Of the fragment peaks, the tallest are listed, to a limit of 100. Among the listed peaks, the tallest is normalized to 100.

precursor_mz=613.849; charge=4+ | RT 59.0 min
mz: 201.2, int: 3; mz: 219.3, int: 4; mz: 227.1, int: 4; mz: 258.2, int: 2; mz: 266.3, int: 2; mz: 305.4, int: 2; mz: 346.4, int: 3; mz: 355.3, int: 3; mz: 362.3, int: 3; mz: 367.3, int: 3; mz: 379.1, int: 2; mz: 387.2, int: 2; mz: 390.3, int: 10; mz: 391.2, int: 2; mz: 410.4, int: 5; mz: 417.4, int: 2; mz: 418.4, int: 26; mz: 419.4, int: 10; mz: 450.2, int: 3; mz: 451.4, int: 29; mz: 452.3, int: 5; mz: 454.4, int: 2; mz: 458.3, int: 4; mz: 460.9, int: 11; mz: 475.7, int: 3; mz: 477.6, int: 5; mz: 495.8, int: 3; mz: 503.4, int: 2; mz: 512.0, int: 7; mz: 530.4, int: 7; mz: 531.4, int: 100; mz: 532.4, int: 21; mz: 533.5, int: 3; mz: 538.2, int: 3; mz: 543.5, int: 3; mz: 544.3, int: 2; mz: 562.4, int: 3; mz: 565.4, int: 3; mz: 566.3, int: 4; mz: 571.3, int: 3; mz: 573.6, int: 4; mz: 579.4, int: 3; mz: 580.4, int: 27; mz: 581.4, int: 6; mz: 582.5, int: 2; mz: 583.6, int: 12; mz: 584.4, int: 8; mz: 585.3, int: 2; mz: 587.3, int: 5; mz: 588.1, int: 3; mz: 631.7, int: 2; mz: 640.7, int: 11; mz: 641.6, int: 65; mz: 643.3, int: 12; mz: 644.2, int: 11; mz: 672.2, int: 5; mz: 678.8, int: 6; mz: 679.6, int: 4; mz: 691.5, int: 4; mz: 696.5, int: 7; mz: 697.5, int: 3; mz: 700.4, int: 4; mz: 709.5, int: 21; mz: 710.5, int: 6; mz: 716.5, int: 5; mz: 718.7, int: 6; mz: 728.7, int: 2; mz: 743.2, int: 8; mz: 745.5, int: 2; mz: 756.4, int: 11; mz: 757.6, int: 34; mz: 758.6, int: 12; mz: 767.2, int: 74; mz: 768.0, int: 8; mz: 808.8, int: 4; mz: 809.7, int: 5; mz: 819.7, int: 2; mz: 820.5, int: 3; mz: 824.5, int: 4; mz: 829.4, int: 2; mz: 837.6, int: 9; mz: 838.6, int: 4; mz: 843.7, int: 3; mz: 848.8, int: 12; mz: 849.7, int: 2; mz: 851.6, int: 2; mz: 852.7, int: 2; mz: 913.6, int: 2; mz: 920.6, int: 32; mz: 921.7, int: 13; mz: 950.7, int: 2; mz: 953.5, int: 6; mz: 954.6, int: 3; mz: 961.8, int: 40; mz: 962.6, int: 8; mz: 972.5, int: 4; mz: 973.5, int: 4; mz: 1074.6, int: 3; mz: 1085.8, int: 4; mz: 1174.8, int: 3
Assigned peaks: 390.3 (a1); 418.4 (b1); 451.4 (y1); 452.3 (y1 M+1); 460.9 (b5²⁺); 503.4 (a2); 531.4 (b2); 532.4 (b2 M+1); 562.4 (y2-H2O); 580.4 (y2); 581.4 (y2 M+1); 640.7 (y8²⁺); 691.5 (y3-H2O); 709.5 (y3); 710.5 (y3 M+1); 757.6 (b4); 758.6 (b4 M+1); 767.2 (y11²⁺); 820.5 (y4-NH3); 837.6 (y4); 838.6 (y4 M+1); 848.8 (y12²⁺); 920.6 (b5); 921.7 (b5 M+1); 950.7 (y5); 961.8 (y14²⁺); 1074.6 (b7)
Match: (itraq8)-LLPEYPGVLSEIQEEK(itraq8) - secure
Monoisotopic mass: 2451.3722 Da
Explained intensity: 59%
Bonds covered: 11 of 15
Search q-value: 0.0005
Measured neutral mass: 2451.367 Da
Order not fixed by the main ion series: P3-E4, P6-G7, L9-E11

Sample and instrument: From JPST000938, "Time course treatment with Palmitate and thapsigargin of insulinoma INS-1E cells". This sample is of Rattus rattus origin. The sample: material: INS-1E insulinoma cells; strain: INS-1E. Protease for the digest: trypsin. Instrument: LTQ Orbitrap Velos; fragmentation: CID. Fragments were measured at unit resolution, so match them within 0.5 m/z.